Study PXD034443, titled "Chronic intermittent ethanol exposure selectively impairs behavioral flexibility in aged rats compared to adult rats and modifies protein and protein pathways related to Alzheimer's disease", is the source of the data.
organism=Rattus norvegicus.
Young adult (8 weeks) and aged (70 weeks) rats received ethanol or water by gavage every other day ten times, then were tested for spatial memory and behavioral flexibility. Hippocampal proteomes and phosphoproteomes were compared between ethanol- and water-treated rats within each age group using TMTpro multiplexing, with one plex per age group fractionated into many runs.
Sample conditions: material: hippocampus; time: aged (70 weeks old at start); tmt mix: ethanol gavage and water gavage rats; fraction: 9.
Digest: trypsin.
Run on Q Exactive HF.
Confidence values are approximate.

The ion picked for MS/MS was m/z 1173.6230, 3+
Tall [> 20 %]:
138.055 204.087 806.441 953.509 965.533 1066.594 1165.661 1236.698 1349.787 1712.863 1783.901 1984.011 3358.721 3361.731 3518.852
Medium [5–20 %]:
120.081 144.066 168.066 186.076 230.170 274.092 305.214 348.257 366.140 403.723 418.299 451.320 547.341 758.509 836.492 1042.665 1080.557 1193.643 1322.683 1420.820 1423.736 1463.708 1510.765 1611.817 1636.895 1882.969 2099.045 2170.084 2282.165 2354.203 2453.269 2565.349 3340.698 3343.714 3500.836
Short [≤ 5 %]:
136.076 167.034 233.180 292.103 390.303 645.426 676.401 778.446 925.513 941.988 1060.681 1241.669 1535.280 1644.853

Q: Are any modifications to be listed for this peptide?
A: Yes, this peptide carries a TMTpro tag on the N-terminus and a TMTpro tag on K26.

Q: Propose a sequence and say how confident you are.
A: [+304.2071]-LEQMFLVALADTVATTSTELDENRDK[+304.2071] (secure)

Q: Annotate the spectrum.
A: immonium F at 120.081 | intact tag at 305.214 | a(1) at 390.303 | b(1) at 418.299 | y(1) at 451.320 | b(2) at 547.341 | a(4) at 778.446 | b(4) at 806.441 | y(4) at 836.492 | a(5) at 925.513 | y(14)(2+) at 941.988 | b(5) at 953.509 | y(5) at 965.533 | b(6) at 1066.594 | y(6) at 1080.557 | b(7) at 1165.661 | y(7) at 1193.643 | b(8) at 1236.698 | y(8) at 1322.683 | b(9) at 1349.787 | b(10) at 1420.820 | y(9) at 1423.736 | y(10) at 1510.765 | y(11) at 1611.817 | b(12) at 1636.895 | y(12) at 1712.863 | y(13) at 1783.901 | y(14) at 1882.969 | y(15) at 1984.011 | y(16) at 2099.045 | y(17) at 2170.084 | y(19) at 2354.203 | y(20) at 2453.269 | prec at 3518.852

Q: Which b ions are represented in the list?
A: b1, b2, b4, b5, b6, b7, b8, b9, b10 and b12.

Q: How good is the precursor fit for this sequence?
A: Calculation gives m/z 1173.6230, hence an error of 0.0 ppm.

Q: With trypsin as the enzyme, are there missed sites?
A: Yes, 1: after R24.